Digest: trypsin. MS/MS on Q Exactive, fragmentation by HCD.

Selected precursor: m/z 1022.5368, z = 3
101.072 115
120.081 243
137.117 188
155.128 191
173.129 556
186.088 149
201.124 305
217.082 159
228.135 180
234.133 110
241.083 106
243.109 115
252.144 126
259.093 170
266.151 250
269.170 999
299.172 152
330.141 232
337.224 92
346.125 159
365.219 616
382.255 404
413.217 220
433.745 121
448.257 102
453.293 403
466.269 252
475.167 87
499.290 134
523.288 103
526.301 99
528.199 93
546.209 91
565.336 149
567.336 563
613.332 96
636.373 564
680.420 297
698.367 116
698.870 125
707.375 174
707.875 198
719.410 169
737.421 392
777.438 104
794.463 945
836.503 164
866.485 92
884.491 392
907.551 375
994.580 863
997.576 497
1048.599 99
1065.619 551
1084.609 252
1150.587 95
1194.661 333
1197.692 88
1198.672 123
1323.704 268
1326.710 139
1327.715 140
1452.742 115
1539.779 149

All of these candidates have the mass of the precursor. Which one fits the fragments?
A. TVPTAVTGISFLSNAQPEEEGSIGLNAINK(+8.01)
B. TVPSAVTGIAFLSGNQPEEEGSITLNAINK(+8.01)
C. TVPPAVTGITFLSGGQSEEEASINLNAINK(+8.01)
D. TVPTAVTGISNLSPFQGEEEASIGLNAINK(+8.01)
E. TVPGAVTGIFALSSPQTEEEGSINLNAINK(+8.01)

C (TVPPAVTGITFLSGGQSEEEASINLNAINK(+8.01)). Matching the b and y ions to the spectrum gives 8 for A, 7 for B, 19 for C, 9 for D and 12 for E.

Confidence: 0.99
Peak identities: 155.128 is y1+, 269.170 is y2+, 382.255 is y3+, 453.293 is y4+, 567.336 is y5+, 680.420 is y6+, 794.463 is y7+, 907.551 is y8+, 994.580 is y9+, 1065.619 is y10+, 1194.661 is y11+, 1323.704 is y12+, 1452.742 is y13+, 1539.779 is y14+, 201.124 is b2+, 466.269 is b5+, 565.336 is b6+, 1084.609 is b11+, 1197.692 is b12+, 137.117 is y1-H2O+, 252.144 is y2-NH3+, 777.438 is y7-NH3+, 1048.599 is y10-NH3+, 448.257 is b5-H2O+, 173.129 is a2+, 186.088 is internal-GQ, 217.082 is internal-SE, 228.135 is internal-IN, 241.083 is internal-EE-H2O, 243.109 is internal-GGQ, 259.093 is internal-EE, 266.151 is internal-PPA, 299.172 is internal-LNA, 330.141 is internal-SGGQ, 346.125 is internal-SEE, 365.219 is internal-VPPA, 413.217 is internal-NLNA, 475.167 is internal-SEEE, 523.288 is internal-PPAVTG, 101.072 is Imm-Q, 120.081 is Imm-F